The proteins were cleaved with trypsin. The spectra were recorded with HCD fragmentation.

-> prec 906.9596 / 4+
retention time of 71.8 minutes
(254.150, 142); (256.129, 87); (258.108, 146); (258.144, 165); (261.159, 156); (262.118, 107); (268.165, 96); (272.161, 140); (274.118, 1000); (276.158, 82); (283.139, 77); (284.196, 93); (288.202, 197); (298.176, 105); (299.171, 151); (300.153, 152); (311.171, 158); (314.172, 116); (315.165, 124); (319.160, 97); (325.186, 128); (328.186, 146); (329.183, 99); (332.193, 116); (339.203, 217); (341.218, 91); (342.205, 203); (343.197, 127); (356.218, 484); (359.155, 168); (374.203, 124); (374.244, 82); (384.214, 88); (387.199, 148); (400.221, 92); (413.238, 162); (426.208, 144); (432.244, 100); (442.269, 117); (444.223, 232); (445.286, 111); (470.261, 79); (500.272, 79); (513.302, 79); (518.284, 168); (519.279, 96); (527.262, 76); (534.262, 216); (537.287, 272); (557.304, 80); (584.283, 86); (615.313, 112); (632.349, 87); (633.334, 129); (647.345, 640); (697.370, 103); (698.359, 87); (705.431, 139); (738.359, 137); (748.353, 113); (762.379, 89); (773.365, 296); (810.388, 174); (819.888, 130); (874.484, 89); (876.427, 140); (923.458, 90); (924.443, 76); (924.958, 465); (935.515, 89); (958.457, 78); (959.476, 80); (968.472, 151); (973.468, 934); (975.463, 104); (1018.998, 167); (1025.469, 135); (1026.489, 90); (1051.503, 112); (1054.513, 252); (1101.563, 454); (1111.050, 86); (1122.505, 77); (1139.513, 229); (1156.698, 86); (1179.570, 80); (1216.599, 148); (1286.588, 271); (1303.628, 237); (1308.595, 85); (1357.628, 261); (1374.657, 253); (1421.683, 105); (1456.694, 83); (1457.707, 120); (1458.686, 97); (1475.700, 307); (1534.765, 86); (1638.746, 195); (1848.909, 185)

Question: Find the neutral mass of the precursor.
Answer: 3623.809 Da, from (m/z − 1.00728) × 4.

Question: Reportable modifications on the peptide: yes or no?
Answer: Modifications to report: none.

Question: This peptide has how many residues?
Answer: 34 amino acid residues.

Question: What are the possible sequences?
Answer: SWLGISALAFTEQIATSPLYTASDKPNDIGNSTR
Reliability: confident
Not ruled out: none

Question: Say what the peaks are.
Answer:
- 534.262: y5
- 647.345: y6
- 762.379: y7
- 876.427: y8
- 973.468: y9
- 1101.563: y10
- 1216.599: y11
- 1303.628: y12
- 1374.657: y13
- 1475.700: y14
- 738.359: y14++
- 819.888: y15++
- 1848.909: y17
- 924.958: y17++
- 968.472: y18++
- 1018.998: y19++
- 1054.513: y20++
- 1111.050: y21++
- 1534.765: y29++
- 274.118: b2
- 387.199: b3
- 444.223: b4
- 557.304: b5
- 1286.588: y12-NH3
- 1357.628: y13-NH3
- 1457.707: y14-H2O
- 1458.686: y14-NH3
- 959.476: y18-H2O++
- 426.208: b4-H2O
- 697.370: b7-H2O
- 254.150: int(ISA-H2O)
- 258.108: int(EQ)
- 258.144: int(GIS)
- 272.161: int(ISA)
- 284.196: int(LGI)
- 298.176: int(SPL)
- 329.183: int(GISA)
- 343.197: int(SALA)
- 359.155: int(TEQ)